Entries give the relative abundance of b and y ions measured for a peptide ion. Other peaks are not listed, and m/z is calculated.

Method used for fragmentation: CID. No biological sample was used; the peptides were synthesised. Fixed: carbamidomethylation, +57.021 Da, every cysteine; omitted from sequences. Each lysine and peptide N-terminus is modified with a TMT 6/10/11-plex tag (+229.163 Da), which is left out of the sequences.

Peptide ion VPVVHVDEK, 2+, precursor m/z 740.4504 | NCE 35
329.239=40 (b1)
376.276=18 (y1)
426.291=1 (b2)
428.740=8 (y5++)
478.274=9 (y6++)
505.318=41 (y2)
525.360=8 (b3)
527.808=2 (y7++)
552.816=1 (b8++)
576.335=58 (y8++)
620.345=21 (y3)
624.428=16 (b4)
719.414=23 (y4)
761.487=7 (b5)
856.473=27 (y5)
860.556=5 (b6)
955.541=8 (y6)
975.582=28 (b7)
1054.609=2 (y7)
1104.625=7 (b8)
1151.662=100 (y8)

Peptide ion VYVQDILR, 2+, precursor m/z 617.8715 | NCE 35
175.119=3 (y1)
288.203=2 (y2)
329.239=17 (b1)
401.287=79 (y3)
492.302=11 (b2)
516.314=3 (y4)
591.370=11 (b3)
644.373=5 (y5)
719.429=8 (b4)
743.441=8 (y6)
834.456=100 (b5)
906.504=35 (y7)
947.540=19 (b6)
1060.624=15 (b7)

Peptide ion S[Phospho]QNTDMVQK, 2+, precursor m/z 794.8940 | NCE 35
367.725=2 (y4++)
376.276=29 (y1)
397.169=18 (b1)
504.334=38 (y2)
525.227=4 (b2)
603.403=15 (y3)
639.270=9 (b3)
734.443=100 (y4)
740.318=8 (b4)
849.470=17 (y5)
855.345=49 (b5)
950.518=16 (y6)
986.385=8 (b6)
1064.561=11 (y7)
1085.454=14 (b7)
1192.619=14 (y8)
1213.512=18 (b8)

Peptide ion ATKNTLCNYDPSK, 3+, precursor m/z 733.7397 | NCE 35
376.276=10 (y1)
437.282=3 (b4++)
487.805=8 (b5++)
544.347=10 (b6++)
560.361=95 (y3)
624.363=13 (b7++)
675.387=10 (y4)
681.384=26 (b8++)
762.916=15 (b9++)
820.429=100 (b10++)
838.451=5 (y5)
952.494=3 (y6)
1112.524=3 (y7)